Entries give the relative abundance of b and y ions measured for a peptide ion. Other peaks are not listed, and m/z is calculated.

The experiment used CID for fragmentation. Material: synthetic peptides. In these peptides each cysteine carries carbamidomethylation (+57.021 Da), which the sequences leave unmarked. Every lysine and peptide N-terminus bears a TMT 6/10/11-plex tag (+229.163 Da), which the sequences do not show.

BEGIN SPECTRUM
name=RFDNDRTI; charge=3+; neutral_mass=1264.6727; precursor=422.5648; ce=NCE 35
	mass=193.64, height=3 (b1 2+)
	mass=233.15, height=1 (y2)
	mass=267.17, height=1 (b2 2+)
	mass=324.69, height=100 (b3 2+)
	mass=367.18, height=2 (y6 2+)
	mass=381.71, height=4 (b4 2+)
	mass=389.25, height=20 (y3)
	mass=439.22, height=36 (b5 2+)
	mass=440.71, height=1 (y7 2+)
	mass=504.28, height=5 (y4)
	mass=517.27, height=2 (b6 2+)
	mass=618.32, height=27 (y5)
END SPECTRUM

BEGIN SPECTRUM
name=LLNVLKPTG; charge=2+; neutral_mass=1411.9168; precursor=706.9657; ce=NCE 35
	mass=274.14, height=1 (y3)
	mass=343.25, height=13 (b1)
	mass=456.34, height=10 (b2)
	mass=570.38, height=100 (b3)
	mass=618.93, height=2 (b7 2+)
	mass=631.40, height=14 (y4)
	mass=669.45, height=25 (b4)
	mass=744.48, height=16 (y5)
	mass=782.53, height=15 (b5)
	mass=843.55, height=7 (y6)
	mass=957.59, height=16 (y7)
	mass=1070.68, height=15 (y8)
	mass=1139.79, height=5 (b6)
END SPECTRUM

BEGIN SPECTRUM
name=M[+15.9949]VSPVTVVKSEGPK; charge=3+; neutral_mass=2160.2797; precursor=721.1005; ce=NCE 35
	mass=530.35, height=100 (y3)
	mass=746.42, height=33 (y5)
	mass=800.00, height=67 (y11 2+)
	mass=816.48, height=67 (b11 2+)
	mass=843.51, height=67 (y12 2+)
	mass=893.51, height=67 (b13 2+)
END SPECTRUM

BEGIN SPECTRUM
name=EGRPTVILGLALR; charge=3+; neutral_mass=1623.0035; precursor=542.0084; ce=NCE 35
	mass=175.12, height=17 (y1)
	mass=286.67, height=34 (b3 2+)
	mass=288.20, height=3 (y2)
	mass=321.72, height=1 (y6 2+)
	mass=359.21, height=19 (b1)
	mass=385.72, height=8 (b5 2+)
	mass=416.23, height=6 (b2)
	mass=435.26, height=9 (b6 2+)
	mass=472.32, height=8 (y4)
	mass=478.32, height=12 (y9 2+)
	mass=491.80, height=14 (b7 2+)
	mass=529.35, height=50 (y5)
	mass=548.34, height=11 (b8 2+)
	mass=572.34, height=7 (b3)
	mass=576.85, height=49 (b9 2+)
	mass=604.90, height=1 (y11 2+)
	mass=633.41, height=81 (y12 2+)
	mass=642.43, height=42 (y6)
	mass=669.39, height=100 (b4)
	mass=725.45, height=61 (b12 2+)
	mass=755.51, height=27 (y7)
	mass=854.58, height=10 (y8)
	mass=869.50, height=1 (b6)
	mass=955.63, height=2 (y9)
	mass=982.59, height=2 (b7)
	mass=1052.68, height=21 (y10)
	mass=1152.69, height=3 (b9)
	mass=1336.81, height=3 (b11)
END SPECTRUM

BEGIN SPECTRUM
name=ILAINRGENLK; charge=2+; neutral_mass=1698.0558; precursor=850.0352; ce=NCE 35
	mass=343.25, height=54 (b1)
	mass=376.28, height=86 (y1)
	mass=456.34, height=56 (b2)
	mass=473.29, height=4 (y6 2+)
	mass=489.36, height=38 (y2)
	mass=527.38, height=66 (b3)
	mass=530.31, height=1 (y7 2+)
	mass=548.84, height=8 (b8 2+)
	mass=586.85, height=55 (y8 2+)
	mass=603.40, height=100 (y3)
	mass=605.86, height=27 (b9 2+)
	mass=622.37, height=11 (y9 2+)
	mass=640.46, height=41 (b4)
	mass=662.40, height=24 (b10 2+)
	mass=678.91, height=20 (y10 2+)
	mass=732.45, height=10 (y4)
	mass=754.50, height=30 (b5)
	mass=789.47, height=94 (y5)
	mass=910.60, height=44 (b6)
	mass=945.57, height=20 (y6)
	mass=967.62, height=6 (b7)
	mass=1059.61, height=35 (y7)
	mass=1096.67, height=93 (b8)
	mass=1172.69, height=42 (y8)
	mass=1210.71, height=34 (b9)
	mass=1243.73, height=59 (y9)
	mass=1323.79, height=42 (b10)
	mass=1356.82, height=80 (y10)
END SPECTRUM

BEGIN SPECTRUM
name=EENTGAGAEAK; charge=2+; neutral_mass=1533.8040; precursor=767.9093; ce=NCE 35
	mass=359.21, height=31 (b1)
	mass=376.28, height=40 (y1)
	mass=447.31, height=83 (y2)
	mass=467.26, height=3 (y8 2+)
	mass=488.26, height=48 (b2)
	mass=524.29, height=2 (y9 2+)
	mass=576.36, height=32 (y3)
	mass=588.81, height=2 (y10 2+)
	mass=602.30, height=40 (b3)
	mass=647.39, height=19 (y4)
	mass=703.35, height=51 (b4)
	mass=704.41, height=100 (y5)
	mass=760.37, height=17 (b5)
	mass=775.45, height=14 (y6)
	mass=831.40, height=46 (b6)
	mass=832.47, height=70 (y7)
	mass=888.43, height=25 (b7)
	mass=933.52, height=38 (y8)
	mass=959.46, height=34 (b8)
	mass=1047.56, height=47 (y9)
	mass=1088.51, height=75 (b9)
	mass=1159.54, height=42 (b10)
	mass=1176.61, height=30 (y10)
END SPECTRUM

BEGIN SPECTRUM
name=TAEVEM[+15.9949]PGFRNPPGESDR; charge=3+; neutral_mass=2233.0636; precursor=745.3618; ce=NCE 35
	mass=377.18, height=25 (y3)
	mass=531.30, height=50 (b3)
	mass=757.35, height=50 (y7)
	mass=759.41, height=100 (b5)
	mass=852.39, height=50 (y15 2+)
	mass=929.45, height=75 (b15 2+)
	mass=1030.48, height=75 (b17 2+)
END SPECTRUM

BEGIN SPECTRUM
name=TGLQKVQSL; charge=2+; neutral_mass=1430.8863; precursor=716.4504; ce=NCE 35
	mass=331.22, height=7 (b1)
	mass=388.24, height=3 (b2)
	mass=493.82, height=35 (b5 2+)
	mass=501.32, height=9 (b3)
	mass=543.36, height=47 (b6 2+)
	mass=551.35, height=4 (y8 2+)
	mass=607.39, height=100 (b7 2+)
	mass=629.38, height=17 (b4)
	mass=650.90, height=69 (b8 2+)
	mass=803.52, height=12 (y5)
	mass=931.58, height=13 (y6)
	mass=986.64, height=5 (b5)
	mass=1044.66, height=3 (y7)
	mass=1085.71, height=7 (b6)
	mass=1101.68, height=15 (y8)
END SPECTRUM

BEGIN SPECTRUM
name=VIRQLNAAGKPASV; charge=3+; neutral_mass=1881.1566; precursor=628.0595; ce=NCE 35
	mass=205.12, height=2 (y2)
	mass=299.72, height=12 (b3 2+)
	mass=329.24, height=12 (b1)
	mass=363.74, height=10 (b4 2+)
	mass=373.21, height=29 (y4)
	mass=420.29, height=10 (b5 2+)
	mass=429.77, height=2 (y7 2+)
	mass=442.32, height=17 (b2)
	mass=477.31, height=48 (b6 2+)
	mass=512.83, height=31 (b7 2+)
	mass=522.31, height=2 (y9 2+)
	mass=548.35, height=40 (b8 2+)
	mass=576.86, height=14 (b9 2+)
	mass=578.85, height=14 (y10 2+)
	mass=598.42, height=10 (b3)
	mass=720.93, height=10 (y12 2+)
	mass=726.48, height=5 (b4)
	mass=730.47, height=7 (y5)
	mass=755.49, height=100 (b10 2+)
	mass=777.47, height=48 (y13 2+)
	mass=787.49, height=52 (y6)
	mass=804.01, height=12 (b11 2+)
	mass=839.57, height=10 (b5)
	mass=858.52, height=36 (y7)
	mass=929.56, height=26 (y8)
	mass=953.61, height=5 (b6)
	mass=1024.65, height=5 (b7)
	mass=1043.60, height=7 (y9)
	mass=1095.68, height=7 (b8)
	mass=1152.71, height=7 (b9)
	mass=1156.69, height=2 (y10)
	mass=1284.75, height=2 (y11)
END SPECTRUM

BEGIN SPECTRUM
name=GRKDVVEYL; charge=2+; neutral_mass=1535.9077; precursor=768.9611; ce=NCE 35
	mass=443.29, height=2 (b2)
	mass=458.29, height=70 (b4 2+)
	mass=507.83, height=14 (b5 2+)
	mass=557.36, height=14 (b6 2+)
	mass=622.34, height=100 (y5)
	mass=703.41, height=45 (b8 2+)
	mass=737.37, height=2 (y6)
	mass=915.58, height=4 (b4)
	mass=1014.65, height=2 (b5)
	mass=1094.63, height=2 (y7)
	mass=1113.71, height=3 (b6)
	mass=1242.76, height=3 (b7)
END SPECTRUM